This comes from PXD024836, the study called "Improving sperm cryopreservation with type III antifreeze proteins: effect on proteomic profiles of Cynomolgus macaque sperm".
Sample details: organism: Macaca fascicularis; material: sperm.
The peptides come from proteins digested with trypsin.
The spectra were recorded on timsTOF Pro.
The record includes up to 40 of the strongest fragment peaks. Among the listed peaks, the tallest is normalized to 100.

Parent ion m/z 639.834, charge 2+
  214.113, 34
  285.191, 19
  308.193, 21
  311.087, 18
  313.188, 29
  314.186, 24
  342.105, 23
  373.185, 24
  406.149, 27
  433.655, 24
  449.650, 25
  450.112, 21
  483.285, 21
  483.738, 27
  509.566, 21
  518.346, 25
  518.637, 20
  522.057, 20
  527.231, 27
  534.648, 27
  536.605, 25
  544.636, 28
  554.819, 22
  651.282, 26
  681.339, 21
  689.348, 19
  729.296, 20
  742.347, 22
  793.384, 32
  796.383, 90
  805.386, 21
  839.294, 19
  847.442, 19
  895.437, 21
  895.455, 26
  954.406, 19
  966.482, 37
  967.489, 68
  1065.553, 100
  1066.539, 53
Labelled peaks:
796.383,y6
895.455,y7 +V
966.482,y8 +A
483.738,y8(2+)
1065.553,y9 +V
214.113,b2 +NV
313.188,b3 +V
483.285,b5 +AV
285.191,a3
ID: NVVAVLEEFMK
Probability: 90%
Mods: none
Monoisotopic mass: 1277.6690 Da
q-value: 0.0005
Neutral mass: 1277.653 Da
Order not fixed by the main ion series: N1-V2, L6-K11